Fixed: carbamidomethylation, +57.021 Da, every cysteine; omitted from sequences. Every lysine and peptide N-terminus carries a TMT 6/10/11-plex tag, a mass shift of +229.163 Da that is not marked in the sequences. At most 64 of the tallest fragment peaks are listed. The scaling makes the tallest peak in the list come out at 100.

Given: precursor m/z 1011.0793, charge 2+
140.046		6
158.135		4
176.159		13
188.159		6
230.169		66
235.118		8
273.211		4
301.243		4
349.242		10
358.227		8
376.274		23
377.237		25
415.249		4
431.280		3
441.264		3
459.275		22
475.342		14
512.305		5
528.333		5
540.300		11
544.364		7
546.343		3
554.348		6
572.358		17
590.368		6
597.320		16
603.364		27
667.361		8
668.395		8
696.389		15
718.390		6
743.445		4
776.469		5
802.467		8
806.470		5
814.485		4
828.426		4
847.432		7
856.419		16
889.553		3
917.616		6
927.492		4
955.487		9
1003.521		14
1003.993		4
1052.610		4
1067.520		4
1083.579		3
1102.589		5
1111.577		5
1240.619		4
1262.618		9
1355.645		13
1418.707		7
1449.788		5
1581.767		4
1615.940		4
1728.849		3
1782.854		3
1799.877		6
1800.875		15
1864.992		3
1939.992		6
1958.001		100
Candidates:
* QTIPHYYLSVDVK 0.99
Modifications: only the fixed ones | Precursor mass error: +2.0 ppm | Matched intensity: 30% | Backbone bonds with an ion: 10 of 12 | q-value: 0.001 | Source protein: Acetyltransferase component of pyruvate dehydrogenase complex (NEMVEDRAFT_v1g227398, A7SQK2) | Position in protein: 209-221 | Species: Nematostella vectensis | Residues whose order the peaks leave open: P4-H5, S9-V10
Ion assignments: 230.17 is whole tag | 358.23 is b1 | 376.27 is y1 | 431.28 is a2 | 441.26 is b2-H2O | 459.28 is b2 | 475.34 is y2 | 544.36 is a3 | 554.35 is b3-H2O | 572.36 is b3 | 590.37 is y3 | 776.47 is y5 | 806.47 is b5 | 889.55 is y6 | 1052.61 is y7 | 1449.79 is y10

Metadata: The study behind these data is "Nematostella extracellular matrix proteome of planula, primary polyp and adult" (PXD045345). Species sampled: Nematostella vectensis. Recorded for this sample: material: decellularized mesoglea (extracellular matrix). The proteins underwent trypsin digestion. These spectra were measured on Q Exactive.